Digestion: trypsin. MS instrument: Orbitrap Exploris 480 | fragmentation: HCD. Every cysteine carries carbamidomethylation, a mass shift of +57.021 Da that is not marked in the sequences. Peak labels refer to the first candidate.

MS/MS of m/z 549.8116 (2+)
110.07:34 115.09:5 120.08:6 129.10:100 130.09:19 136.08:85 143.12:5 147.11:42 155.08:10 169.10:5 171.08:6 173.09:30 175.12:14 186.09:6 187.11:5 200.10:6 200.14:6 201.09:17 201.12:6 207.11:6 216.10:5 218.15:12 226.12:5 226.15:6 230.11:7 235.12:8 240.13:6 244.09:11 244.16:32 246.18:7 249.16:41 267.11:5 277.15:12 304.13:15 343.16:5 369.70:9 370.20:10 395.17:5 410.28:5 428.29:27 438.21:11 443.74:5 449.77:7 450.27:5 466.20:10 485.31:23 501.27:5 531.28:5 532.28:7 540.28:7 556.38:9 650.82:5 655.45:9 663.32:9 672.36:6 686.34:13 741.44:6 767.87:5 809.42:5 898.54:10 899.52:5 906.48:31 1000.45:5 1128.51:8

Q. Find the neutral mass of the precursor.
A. 1097.609 Da, obtained as 2 × (m/z − 1.00728).

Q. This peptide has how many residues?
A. 10 residues.

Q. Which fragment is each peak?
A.
m/z 147.11: y1
m/z 218.15: y2
m/z 428.29: y4
m/z 556.38: y5
m/z 655.45: y6
m/z 898.54: y8
m/z 449.77: y8++
m/z 201.09: b2
m/z 129.10: y1-H2O
m/z 130.09: y1-NH3
m/z 200.14: y2-H2O
m/z 201.12: y2-NH3
m/z 410.28: y4-H2O
m/z 173.09: a2
m/z 343.16: int. NEV

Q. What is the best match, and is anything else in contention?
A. AENEVKPLAK
Reliability: confident
Other contenders: none found

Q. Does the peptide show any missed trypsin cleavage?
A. None were missed.

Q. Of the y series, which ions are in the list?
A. y1, y2, y4, y5, y6 and y8.

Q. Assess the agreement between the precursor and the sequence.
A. Using the theoretical m/z of 549.8113, one obtains an error of +0.5 ppm.